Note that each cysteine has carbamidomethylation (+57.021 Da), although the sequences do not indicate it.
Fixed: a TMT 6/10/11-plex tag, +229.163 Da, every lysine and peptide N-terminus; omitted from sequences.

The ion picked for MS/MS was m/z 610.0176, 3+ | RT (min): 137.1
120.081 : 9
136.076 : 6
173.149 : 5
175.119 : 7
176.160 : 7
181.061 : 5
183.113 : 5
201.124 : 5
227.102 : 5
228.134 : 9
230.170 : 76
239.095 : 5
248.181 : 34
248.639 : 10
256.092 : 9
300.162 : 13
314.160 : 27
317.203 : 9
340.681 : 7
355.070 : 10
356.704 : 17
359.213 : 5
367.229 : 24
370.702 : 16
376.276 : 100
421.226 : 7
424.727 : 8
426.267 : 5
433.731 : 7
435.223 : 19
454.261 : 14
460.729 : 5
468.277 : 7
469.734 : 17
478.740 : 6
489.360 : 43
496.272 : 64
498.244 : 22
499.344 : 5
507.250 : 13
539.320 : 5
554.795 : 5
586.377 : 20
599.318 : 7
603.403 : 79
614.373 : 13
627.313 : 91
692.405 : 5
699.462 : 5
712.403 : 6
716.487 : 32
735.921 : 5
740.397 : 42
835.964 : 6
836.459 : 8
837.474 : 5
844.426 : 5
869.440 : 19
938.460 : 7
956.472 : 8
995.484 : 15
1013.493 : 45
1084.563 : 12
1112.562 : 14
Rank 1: HEMIESGVINLK
Probability correct: 0.99
Elemental formula: C75[13C]8H140N18[15N]2O23S | Theoretical neutral mass: 1827.0330 Da | Intensity explained: 76% | Bond coverage: 11 of 11 | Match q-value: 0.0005 | Taxon: Homo sapiens | Neutral mass: 1827.031 Da | Peptide ends: one end was not made by the enzyme | Order taken from the database: none
Ions assigned:
y1	376.276
b3	627.313
y3	603.403
intact tag	230.170
b2	496.272
b7	1013.493
y2	489.360
b4	740.397
y4	716.487
b3++	314.160
b1	367.229
b7-H2O++	498.244
y3-NH3	586.377
b5++	435.223
b5	869.440
b6-H2O++	469.734
b4++	370.702
b7-H2O	995.484
b8	1112.562
b7++	507.250
a8	1084.563
b2++	248.639
IN internal	228.134
b6	956.472
a2	468.277
b6-H2O	938.460
a3	599.318
b6++	478.740
a4	712.403
y4-NH3	699.462

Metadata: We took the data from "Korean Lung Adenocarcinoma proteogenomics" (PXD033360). Species of origin: Homo sapiens. Sample conditions: material: lung tissue; clinical group: never-smoker lung adenocarcinoma without EGFR or ALK alteration; extract: tryptic peptides, high-pH reversed-phase fraction, global proteome; fraction: 22. Enzymatic digestion was performed using trypsin. Instrument: Q Exactive (fragmentation by HCD).